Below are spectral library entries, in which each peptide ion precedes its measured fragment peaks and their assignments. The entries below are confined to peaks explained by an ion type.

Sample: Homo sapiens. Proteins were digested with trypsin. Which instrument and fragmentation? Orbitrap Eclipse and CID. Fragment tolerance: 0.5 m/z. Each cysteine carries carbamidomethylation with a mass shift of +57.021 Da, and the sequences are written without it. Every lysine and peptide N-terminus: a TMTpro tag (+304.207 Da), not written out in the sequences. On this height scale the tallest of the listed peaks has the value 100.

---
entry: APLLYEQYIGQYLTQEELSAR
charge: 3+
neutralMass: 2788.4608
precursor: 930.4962
masses: [333.24, 446.29, 575.28, 586.46, 641.85, 704.32, 832.44, 862.48, 872.51, 1043.89, 1046.51, 1047.52, 1107.88, 1119.64, 1172.88, 1209.63, 1229.49, 1263.81, 1273.01, 1282.79, 1299.38, 1394.76, 1395.76, 1396.83, 1580.90]
heights: [28, 24, 24, 17, 51, 51, 23, 20, 100, 16, 38, 16, 45, 31, 55, 21, 88, 27, 32, 23, 17, 29, 71, 29, 15]
ion: ["y3", "y4", "y5", "b3", "b8²⁺", "y6", "y7", "b5", "b12²⁺", "b15²⁺", "y9", "y9 M+1", "b16²⁺", "b7", "b17²⁺", "y10", "b18²⁺", "b19-H2O²⁺", "b19²⁺", "b8", "b20-H2O²⁺", "y12", "b9", "b9 M+1", "b11"]
Certainty: 0.99

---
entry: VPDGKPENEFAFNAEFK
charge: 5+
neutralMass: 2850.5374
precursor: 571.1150
masses: [299.82, 404.27, 451.31, 452.28, 530.55, 553.39, 580.41, 598.42, 599.43, 639.57, 727.47, 761.03, 787.92, 874.18, 897.18, 970.70]
heights: [17, 7, 46, 10, 15, 100, 5, 39, 10, 12, 5, 7, 4, 5, 4, 4]
ion: ["y2²⁺", "b1", "y1", "y1 M+1", "y6²⁺", "b5²⁺", "y2-H2O", "y2", "y2 M+1", "y8²⁺", "y3", "y10²⁺", "b9²⁺", "y12²⁺", "b11²⁺", "b12²⁺"]
Certainty: 0.99